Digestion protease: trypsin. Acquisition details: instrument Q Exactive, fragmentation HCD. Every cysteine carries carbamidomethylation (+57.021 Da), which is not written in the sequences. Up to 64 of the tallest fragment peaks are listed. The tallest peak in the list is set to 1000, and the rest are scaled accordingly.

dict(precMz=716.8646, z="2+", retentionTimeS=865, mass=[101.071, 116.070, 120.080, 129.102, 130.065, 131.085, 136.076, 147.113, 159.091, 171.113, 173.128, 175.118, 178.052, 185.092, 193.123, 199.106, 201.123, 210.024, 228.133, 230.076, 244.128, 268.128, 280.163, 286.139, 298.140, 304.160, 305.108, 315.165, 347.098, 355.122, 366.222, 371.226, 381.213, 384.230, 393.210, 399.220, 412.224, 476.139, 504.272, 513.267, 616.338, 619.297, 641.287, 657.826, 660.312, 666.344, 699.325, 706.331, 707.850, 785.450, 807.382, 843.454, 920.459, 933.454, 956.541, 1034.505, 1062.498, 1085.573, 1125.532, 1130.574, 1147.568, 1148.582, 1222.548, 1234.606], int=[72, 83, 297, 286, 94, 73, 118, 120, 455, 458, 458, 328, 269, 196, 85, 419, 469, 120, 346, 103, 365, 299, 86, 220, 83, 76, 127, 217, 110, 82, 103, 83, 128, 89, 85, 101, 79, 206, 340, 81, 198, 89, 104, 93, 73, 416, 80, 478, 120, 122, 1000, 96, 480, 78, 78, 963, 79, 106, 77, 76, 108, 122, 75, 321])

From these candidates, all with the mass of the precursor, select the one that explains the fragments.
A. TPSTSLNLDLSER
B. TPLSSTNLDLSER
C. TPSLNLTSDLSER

TPSLNLTSDLSER, option C. For the b and y ions, the match counts are 8 for A, 9 for B and 14 for C.

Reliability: firm, 99%
What each peak is: 807.382 (y7), 1034.505 (y9), 920.459 (y8), 706.331 (y6), 201.123 (internal SL), 171.113 (a2), 173.128 (internal SL-CO), 199.106 (b2), 666.344 (y12^2), 228.133 (internal LN), 504.272 (y4), 175.118 (y1), 1234.606 (y11), 268.128 (b3-H2O), 286.139 (b3), 315.165 (internal SLN), 185.092 (internal PS), 381.213 (b4-H2O), 1148.582 (y10+i), 707.850 (prec-H2O^2), 1147.568 (y10), 399.220 (b4), 657.826 (y12-NH3^2), 619.297 (y5), 371.226 (a4), 513.267 (b5), 304.160 (y2), 1130.574 (y10-NH3)